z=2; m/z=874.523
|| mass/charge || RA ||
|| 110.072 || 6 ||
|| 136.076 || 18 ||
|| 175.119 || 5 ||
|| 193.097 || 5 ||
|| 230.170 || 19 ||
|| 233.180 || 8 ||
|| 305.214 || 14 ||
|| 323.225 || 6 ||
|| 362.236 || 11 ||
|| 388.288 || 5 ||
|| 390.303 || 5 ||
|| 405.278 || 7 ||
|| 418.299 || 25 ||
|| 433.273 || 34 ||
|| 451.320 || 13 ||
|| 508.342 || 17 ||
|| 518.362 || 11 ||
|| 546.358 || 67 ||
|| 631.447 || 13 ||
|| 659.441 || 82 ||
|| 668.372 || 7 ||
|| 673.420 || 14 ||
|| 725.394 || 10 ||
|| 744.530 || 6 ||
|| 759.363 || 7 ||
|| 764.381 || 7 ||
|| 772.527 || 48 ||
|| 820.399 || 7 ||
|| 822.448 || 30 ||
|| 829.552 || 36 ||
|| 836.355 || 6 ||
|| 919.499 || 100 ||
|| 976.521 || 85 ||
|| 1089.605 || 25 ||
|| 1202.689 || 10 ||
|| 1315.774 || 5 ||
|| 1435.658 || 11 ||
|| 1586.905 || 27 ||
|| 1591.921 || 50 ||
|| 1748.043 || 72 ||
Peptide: (tmtpro)-GALLLGPPGC(cam)GK(tmtpro) 0.99
Mods: a TMTpro tag on the N-terminus, carbamidomethylation on C10 and a TMTpro tag on K12
Molecular formula: C66[13C]14H136N16[15N]4O20S
Theoretical neutral mass: 1747.0312 Da
Intensity explained: 75%
Backbone bonds with an ion: 11 of 11
From protein: Paraplegin (SPG7, A0A9F2R0X7)
Location: 279-290
Order not fixed by the main ion series: none
Marked peaks: 919.499 = y6 | 976.521 = y7 | 659.441 = b4 | 1748.043 = p | 546.358 = b3 | 772.527 = b5 | 829.552 = b6 | 433.273 = b2 | 822.448 = y5 | 1089.605 = y8 | 508.342 = y2 | 305.214 = whole tag | 631.447 = a4 | 451.320 = y1 | 518.362 = a3 | 362.236 = b1 | 1202.689 = y9 | 725.394 = y4 | 668.372 = y3 | 405.278 = a2 | 744.530 = a5 | 1315.774 = y10

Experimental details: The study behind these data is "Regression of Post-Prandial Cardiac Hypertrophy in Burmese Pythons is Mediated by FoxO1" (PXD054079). Taxonomy: Python bivittatus. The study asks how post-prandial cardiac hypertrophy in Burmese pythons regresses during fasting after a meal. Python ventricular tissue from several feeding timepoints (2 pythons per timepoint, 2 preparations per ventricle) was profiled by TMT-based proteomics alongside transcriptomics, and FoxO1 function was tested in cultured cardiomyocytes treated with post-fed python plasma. The sample: material: heart ventricle tissue; mixed: pooled feeding timepoints (TMT multiplex). Peptides were generated by digestion with trypsin. For these measurements the instrument was Q Exactive HF-X. The peak lists were processed by MaxQuant, which moves fragments of known charge to their 1+ m/z.